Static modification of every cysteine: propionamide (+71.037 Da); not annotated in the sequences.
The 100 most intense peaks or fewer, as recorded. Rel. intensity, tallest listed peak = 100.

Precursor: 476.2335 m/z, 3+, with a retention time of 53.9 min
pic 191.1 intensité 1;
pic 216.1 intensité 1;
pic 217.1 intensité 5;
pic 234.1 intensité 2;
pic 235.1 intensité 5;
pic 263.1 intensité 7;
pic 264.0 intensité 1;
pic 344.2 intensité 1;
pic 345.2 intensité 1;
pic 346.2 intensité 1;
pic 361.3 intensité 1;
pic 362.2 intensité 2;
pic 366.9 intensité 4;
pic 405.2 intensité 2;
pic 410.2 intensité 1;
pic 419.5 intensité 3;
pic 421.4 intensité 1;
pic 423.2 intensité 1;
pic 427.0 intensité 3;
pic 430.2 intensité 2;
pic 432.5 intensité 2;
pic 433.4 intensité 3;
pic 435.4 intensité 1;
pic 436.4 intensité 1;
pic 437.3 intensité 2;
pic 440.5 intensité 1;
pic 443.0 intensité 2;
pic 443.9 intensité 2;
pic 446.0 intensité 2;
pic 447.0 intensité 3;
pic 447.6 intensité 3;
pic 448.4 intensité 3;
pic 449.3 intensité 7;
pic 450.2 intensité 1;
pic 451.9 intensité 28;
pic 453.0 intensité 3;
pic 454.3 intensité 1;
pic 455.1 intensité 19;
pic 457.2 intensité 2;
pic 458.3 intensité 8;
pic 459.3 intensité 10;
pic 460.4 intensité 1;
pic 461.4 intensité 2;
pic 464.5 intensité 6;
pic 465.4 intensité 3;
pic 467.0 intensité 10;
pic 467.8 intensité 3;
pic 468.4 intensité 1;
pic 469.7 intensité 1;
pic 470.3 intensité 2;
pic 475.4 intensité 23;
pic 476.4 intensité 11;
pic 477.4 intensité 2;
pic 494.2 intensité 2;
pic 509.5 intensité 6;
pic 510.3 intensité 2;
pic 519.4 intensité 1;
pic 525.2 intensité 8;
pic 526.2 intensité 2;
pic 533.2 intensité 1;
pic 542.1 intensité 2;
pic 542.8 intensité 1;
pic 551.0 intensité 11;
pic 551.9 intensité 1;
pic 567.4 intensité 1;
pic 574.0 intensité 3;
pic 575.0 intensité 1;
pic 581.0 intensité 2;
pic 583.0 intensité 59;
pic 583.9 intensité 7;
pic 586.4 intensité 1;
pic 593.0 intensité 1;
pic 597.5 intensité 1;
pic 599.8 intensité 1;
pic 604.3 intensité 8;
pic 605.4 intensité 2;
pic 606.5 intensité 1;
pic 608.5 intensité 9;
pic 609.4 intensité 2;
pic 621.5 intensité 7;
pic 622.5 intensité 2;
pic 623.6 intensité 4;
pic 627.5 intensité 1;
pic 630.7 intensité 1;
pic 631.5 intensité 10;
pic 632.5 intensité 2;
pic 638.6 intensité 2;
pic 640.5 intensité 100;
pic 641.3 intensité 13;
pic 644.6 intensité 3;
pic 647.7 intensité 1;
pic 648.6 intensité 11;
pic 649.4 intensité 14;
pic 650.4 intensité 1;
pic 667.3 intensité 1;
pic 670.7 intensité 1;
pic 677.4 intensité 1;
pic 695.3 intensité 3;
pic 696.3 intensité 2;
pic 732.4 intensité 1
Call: FDM(ox)DGLKEIQSK
Chance of being right: 99%
Close rivals: none close
Modifications: oxidation on M3
Molecular formula: C61H99N15O22S
Calculated monoisotopic mass: 1425.6810 Da
Matched intensity: 46%
From protein: Isoleucine--tRNA ligase (ileS, Q182V2)
Taxon: Clostridioides difficile
Neutral mass: 1425.679 Da
Stretches of unproven order: G5-L6, E8-Q10, S11-K12
Marked peaks: 234.1 is y2 +SK, 604.3 is y5 +EIQ, 366.9 is y6(2+) +K, 451.9 is y8(2+) +GL, 509.5 is y9(2+) +D, 583.0 is y10(2+) +M(ox), 640.5 is y11(2+) +D, 263.1 is b2 +FD, 525.2 is b4 +M(ox)D, 695.3 is b6 +GL, 457.2 is y4-H2O, 458.3 is y4-NH3, 235.1 is a2, 526.2 is b4 M+1, 605.4 is y5 M+1, 696.3 is b6 M+1

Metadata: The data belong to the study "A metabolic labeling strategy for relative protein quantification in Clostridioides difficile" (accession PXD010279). The biological source of the sample is Clostridioides difficile 630. Experimental condition: strain: 630Δerm; material: cells; extract: cytosolic protein fraction; medium: brain heart infusion (BHI) complex medium; time: late exponential phase; internal standard: 15N-labelled cells grown on 15N-CDCM. The peptides result from digestion with trypsin. How were the spectra acquired? On LTQ Orbitrap Velos, using CID. The fragment scans are low resolution (about ±0.5 m/z).